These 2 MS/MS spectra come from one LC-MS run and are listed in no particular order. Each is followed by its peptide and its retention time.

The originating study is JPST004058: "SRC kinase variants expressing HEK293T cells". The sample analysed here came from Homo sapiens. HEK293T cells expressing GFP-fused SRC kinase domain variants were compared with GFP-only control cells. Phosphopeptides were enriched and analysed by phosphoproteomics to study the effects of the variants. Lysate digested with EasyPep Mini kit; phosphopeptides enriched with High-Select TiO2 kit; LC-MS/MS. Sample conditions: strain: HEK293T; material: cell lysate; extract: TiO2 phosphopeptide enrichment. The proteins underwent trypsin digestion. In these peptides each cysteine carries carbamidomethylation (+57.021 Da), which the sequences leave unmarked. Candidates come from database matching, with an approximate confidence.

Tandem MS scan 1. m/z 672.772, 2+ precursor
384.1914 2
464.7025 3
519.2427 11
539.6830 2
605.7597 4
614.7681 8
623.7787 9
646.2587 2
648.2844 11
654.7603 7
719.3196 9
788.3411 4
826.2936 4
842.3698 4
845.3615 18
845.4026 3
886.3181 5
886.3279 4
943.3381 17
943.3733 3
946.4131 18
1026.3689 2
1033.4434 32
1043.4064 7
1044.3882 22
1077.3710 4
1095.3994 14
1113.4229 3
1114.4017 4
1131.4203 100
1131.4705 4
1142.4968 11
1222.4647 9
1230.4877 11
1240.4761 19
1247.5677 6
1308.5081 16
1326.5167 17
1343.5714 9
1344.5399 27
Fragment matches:
519.24	y4
648.28	y5
719.32	y6
886.32	y7
943.34	y8
1044.39	y9
1131.42	y10
1230.49	y11
826.29	b8
788.34	y7-H3PO4
845.36	y8-H3PO4
946.41	y9-H3PO4
1026.37	y9-H2O
1033.44	y10-H3PO4
1114.40	y10-NH3
384.19	b4-H2O
842.37	b9-H3PO4
623.78	precursor-H3PO4++
Call: NVSTGS[+79.9663]AENEEK
Reliability: secure
Not ruled out: none close
Retention time: 11.1 min

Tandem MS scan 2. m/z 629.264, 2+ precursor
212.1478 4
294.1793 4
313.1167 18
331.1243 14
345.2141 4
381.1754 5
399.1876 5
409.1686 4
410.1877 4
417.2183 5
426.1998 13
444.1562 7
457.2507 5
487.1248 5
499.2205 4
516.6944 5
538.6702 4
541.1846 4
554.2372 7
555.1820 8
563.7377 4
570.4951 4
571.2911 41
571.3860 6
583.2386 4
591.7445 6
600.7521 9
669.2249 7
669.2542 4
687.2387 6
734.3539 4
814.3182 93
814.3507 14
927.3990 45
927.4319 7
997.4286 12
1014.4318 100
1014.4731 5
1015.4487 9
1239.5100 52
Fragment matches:
294.18	y2
571.29	y5
814.32	y6
927.40	y7
1014.43	y8
600.75	y10++
331.12	b4
687.24	b6
591.74	y10-H2O++
313.12	b4-H2O
426.20	b5-H2O
669.22	b6-H2O
444.16	int. SIY[+79.9663]
Call: GGESIY[+79.9663]GGYFK
Reliability: secure
Not ruled out: none close
Retention time: 31.2 min